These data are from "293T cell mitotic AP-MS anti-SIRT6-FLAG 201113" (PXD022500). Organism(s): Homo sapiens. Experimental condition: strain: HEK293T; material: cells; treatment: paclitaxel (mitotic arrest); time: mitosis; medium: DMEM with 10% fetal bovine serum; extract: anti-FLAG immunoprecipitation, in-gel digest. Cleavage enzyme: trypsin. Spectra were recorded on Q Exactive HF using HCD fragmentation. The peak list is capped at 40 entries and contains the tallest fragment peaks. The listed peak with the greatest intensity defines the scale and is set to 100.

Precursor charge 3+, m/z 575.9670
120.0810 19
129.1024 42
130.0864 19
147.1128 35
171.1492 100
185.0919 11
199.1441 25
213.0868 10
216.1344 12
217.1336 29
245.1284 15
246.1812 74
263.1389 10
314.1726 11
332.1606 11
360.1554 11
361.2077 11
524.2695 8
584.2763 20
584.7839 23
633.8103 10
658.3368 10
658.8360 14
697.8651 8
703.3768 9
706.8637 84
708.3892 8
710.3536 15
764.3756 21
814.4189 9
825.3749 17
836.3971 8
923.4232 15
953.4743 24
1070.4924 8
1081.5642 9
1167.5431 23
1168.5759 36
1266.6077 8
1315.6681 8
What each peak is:
| m/z | ion |
|---|---|
| 147.1128 | y1 +K |
| 246.1812 | y2 +V |
| 361.2077 | y3 +D |
| 524.2695 | y4 +Y |
| 710.3536 | y5 +W |
| 825.3749 | y6 +D |
| 953.4743 | y7 +K |
| 1081.5642 | y8 +K |
| 1315.6681 | y10 +FS |
| 658.3368 | y10++ |
| 706.8637 | y11++ +P |
| 764.3756 | y12++ +D |
| 199.1441 | b2 +VV |
| 314.1726 | b3 +D |
| 129.1024 | y1-H2O |
| 130.0864 | y1-NH3 |
| 697.8651 | y11-H2O++ |
| 171.1492 | a2 |
| 185.0919 | internal DP-CO |
| 213.0868 | internal DP |
| 216.1344 | internal SK |
| 217.1336 | internal PF-CO |
| 245.1284 | internal PF |
| 332.1606 | internal PFS |
| 360.1554 | internal DPF |
| 703.3768 | internal PFSKKD |
| 120.0810 | immonium F |
| 658.8360 | y10++ 13C |
Peptide call: VVDPFSKKDWYDVK
Estimated confidence: confident, 99%
Alternative assignments: n/a
Mass error: +1.0 ppm
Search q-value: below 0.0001
Observed mass: 1724.879 Da
Order taken from the database: F5-S6